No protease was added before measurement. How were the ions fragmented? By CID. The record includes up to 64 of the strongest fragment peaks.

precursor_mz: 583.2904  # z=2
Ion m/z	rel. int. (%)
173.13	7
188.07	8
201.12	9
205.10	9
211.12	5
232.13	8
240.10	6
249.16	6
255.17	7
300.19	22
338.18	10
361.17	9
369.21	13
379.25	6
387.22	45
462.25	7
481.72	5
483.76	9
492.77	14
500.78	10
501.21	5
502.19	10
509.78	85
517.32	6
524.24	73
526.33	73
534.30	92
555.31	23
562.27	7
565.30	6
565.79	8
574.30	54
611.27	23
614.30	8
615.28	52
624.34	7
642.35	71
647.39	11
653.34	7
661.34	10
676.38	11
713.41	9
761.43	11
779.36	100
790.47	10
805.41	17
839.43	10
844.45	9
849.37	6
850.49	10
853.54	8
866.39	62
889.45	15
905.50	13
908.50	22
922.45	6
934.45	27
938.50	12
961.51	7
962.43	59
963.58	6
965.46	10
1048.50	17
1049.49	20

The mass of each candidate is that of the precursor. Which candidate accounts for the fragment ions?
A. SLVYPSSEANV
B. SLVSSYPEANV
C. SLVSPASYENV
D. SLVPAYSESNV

C = SLVSPASYENV. Per candidate, the matched b and y ions number 7 for A, 9 for B, 15 for C and 7 for D.

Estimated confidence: near certain
Assignments: 173.13: a(2) | 201.12: b(2) | 232.13: y(2) | 300.19: b(3) | 361.17: y(3) | 369.21: b(4)-H2O | 387.22: b(4) | 524.24: y(4) | 555.31: b(6) | 611.27: y(5) | 624.34: b(7)-H2O | 642.35: b(7) | 779.36: y(7) | 805.41: b(8) | 849.37: y(8)-NH3 | 866.39: y(8) | 934.45: b(9) | 965.46: y(9) | 1048.50: b(10)